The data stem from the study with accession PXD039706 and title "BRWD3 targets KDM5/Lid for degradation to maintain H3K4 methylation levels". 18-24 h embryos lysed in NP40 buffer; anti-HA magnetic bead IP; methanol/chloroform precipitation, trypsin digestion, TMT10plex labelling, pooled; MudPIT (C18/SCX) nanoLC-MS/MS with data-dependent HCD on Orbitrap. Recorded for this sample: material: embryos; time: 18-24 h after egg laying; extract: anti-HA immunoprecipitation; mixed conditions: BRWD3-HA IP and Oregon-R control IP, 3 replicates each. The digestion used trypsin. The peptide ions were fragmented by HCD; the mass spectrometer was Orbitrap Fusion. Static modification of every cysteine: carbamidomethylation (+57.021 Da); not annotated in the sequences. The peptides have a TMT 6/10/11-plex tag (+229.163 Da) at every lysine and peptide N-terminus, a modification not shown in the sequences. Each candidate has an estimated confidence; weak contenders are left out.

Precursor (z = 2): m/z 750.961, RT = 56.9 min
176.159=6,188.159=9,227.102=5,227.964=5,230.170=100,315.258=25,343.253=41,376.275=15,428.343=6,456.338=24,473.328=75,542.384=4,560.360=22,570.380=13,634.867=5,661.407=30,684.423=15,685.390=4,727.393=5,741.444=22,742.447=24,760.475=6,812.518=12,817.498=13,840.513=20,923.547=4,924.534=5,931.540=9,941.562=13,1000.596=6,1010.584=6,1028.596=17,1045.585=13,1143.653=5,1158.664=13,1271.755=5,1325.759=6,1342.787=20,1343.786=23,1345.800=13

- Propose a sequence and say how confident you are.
  LLNNGVTSPK, probability 99%

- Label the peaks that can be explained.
  intact tag = 230.17, y2 = 473.33, b1 = 343.25, y4 = 661.41, a1 = 315.26, b2 = 456.34, precursor-NH3++ = 742.45, y3 = 560.36, b5 = 741.44, b6 = 840.51, b8 = 1028.60, y1 = 376.28, b4 = 684.42, b7 = 941.56, y9 = 1158.66, y6 = 817.50, b3 = 570.38, y8 = 1045.59, a6 = 812.52, y7 = 931.54, y5 = 760.48, a2 = 428.34, b8-H2O = 1010.58, a8 = 1000.60, b7-NH3 = 924.53, b7-H2O = 923.55, a3 = 542.38

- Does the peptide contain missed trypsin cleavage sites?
  Missed cleavages: none.

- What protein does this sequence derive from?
  Dynein heavy chain, cytoplasmic (Dhc64C, P37276), residues 1814 to 1823.

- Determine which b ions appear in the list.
  b1, b2, b3, b4, b5, b6, b7 and b8.